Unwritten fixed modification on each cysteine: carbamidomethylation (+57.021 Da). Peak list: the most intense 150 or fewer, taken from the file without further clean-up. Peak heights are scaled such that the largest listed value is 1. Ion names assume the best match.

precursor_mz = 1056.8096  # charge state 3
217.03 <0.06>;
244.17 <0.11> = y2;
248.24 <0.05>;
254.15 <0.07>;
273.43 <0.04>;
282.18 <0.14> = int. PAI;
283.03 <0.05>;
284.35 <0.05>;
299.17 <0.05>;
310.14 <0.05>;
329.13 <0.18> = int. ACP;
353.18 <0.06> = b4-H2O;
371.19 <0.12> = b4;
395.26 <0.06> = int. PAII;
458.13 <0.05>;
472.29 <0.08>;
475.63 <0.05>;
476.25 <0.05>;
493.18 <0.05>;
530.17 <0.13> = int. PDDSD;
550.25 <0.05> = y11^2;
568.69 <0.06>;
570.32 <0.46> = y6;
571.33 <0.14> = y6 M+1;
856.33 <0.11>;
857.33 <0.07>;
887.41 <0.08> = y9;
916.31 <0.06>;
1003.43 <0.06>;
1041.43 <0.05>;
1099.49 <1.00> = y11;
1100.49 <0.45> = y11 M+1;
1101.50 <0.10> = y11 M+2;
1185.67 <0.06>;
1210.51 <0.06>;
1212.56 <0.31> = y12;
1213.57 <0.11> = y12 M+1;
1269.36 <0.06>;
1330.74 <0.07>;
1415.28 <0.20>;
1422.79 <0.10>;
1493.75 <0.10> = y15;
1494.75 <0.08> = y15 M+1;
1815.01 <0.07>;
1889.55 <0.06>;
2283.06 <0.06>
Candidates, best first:
* SSPVSMDYSNFGTAACPAIIPDDSDPASAPK | low, 60%

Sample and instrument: The sample material stems from Sparus aurata. Recorded for this sample: material: liver; trial: hypoxia; time: 48 h. Proteolytic enzyme: trypsin. Spectra were acquired on Q Exactive.